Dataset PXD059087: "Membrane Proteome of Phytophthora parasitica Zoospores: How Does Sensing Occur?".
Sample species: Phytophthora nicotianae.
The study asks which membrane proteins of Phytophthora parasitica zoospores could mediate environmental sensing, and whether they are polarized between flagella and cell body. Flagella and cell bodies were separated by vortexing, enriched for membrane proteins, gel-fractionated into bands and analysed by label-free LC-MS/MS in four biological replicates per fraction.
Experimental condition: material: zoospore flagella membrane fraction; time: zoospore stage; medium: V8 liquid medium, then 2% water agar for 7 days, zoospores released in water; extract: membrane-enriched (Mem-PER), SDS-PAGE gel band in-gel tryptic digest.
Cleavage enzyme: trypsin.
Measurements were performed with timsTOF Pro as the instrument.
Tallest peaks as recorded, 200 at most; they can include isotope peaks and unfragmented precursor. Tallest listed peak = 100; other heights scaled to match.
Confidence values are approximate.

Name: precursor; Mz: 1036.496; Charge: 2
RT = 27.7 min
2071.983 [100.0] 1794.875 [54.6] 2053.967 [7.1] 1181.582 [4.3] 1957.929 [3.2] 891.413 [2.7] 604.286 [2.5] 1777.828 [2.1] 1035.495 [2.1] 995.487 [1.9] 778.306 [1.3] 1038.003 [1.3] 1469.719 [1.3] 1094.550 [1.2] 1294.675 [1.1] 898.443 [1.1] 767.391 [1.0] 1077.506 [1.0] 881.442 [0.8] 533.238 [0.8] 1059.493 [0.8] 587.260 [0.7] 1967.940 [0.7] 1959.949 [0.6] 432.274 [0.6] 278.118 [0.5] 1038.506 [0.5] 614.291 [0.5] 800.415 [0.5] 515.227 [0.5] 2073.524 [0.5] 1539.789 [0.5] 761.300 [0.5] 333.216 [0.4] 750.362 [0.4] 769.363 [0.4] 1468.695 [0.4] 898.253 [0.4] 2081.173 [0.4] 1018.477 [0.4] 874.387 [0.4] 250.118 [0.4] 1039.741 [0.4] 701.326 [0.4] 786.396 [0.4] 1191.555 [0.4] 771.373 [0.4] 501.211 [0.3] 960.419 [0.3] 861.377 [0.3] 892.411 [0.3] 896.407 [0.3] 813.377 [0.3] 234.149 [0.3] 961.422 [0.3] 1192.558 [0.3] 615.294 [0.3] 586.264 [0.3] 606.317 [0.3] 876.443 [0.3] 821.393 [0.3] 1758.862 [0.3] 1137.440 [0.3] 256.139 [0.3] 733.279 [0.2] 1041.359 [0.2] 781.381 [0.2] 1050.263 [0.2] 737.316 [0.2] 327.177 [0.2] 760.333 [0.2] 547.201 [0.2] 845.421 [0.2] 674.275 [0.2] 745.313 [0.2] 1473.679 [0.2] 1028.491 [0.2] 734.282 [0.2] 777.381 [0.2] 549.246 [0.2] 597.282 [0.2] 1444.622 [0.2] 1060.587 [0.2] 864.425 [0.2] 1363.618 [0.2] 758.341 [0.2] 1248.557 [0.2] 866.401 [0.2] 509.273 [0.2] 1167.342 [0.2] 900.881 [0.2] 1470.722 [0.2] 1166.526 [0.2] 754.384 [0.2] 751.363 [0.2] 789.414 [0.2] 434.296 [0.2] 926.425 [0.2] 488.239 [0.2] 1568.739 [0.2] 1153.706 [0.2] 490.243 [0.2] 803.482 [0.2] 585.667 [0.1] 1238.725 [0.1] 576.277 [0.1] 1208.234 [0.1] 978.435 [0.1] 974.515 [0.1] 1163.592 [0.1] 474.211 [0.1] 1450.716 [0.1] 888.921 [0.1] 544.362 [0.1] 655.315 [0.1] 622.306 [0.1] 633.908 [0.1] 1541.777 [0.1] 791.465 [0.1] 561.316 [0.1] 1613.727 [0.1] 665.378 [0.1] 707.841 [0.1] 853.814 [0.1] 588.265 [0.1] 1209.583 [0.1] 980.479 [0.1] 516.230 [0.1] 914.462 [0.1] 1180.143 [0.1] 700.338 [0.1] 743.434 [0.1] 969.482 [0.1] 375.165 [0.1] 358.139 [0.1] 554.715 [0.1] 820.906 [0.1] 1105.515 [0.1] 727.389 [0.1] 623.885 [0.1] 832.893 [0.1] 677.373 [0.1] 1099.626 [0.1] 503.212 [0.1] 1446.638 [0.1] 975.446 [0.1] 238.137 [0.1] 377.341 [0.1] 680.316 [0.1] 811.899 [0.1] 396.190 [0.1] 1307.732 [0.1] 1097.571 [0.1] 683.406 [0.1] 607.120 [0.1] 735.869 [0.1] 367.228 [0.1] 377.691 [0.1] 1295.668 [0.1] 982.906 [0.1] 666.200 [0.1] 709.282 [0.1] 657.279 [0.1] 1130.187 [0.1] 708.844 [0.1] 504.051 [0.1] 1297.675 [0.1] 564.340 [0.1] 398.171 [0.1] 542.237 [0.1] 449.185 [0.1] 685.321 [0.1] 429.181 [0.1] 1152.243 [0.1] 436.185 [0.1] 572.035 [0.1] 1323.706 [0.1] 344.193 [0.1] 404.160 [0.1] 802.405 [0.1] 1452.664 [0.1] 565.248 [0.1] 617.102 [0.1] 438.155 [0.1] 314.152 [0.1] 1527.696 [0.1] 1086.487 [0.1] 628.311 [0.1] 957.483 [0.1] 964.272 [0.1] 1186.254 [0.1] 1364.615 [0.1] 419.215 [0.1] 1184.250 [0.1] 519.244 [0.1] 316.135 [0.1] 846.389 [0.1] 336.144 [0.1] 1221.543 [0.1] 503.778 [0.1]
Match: NYPGTAC(pam)ISVNNYGDVVSK, long shot, 35%
Neutral mass: 2070.977 Da
What each peak is: prec = 2071.983; y17 = 1794.875; y11 = 1181.582; y18 = 1957.929; b8 = 891.413; y17-17 = 1777.828; y9 = 995.487; b7 = 778.306; y10 = 1094.550; y12 = 1294.675; y7 = 767.391; b10 = 1077.506; y8 = 881.442; b5 = 533.238; b10-18 = 1059.493; y4 = 432.274; b2 = 278.118; b5-18 = 515.227; b7-17 = 761.300; y3 = 333.216; y7-17 = 750.362; y13 = 1468.695; b8-17 = 874.387; a2 = 250.118; b11 = 1191.555; int(PGTAC(pam)) = 501.211; b9-18 = 960.419; b8 isotope = 892.411; y2 = 234.149; b9-18 isotope = 961.422; b11 isotope = 1192.558; b6-18 = 586.264; y8-17 = 864.425; y7-17 isotope = 751.363; b9 = 978.435; y11-18 = 1163.592; y13-18 = 1450.716; y17-18^2+ = 888.921; b5-18 isotope = 516.230; b3 = 375.165; b3-17 = 358.139; y15^2+ = 820.906; y15-18^2+ = 811.899; y12 isotope = 1295.668; int(GTAC(pam)) = 404.160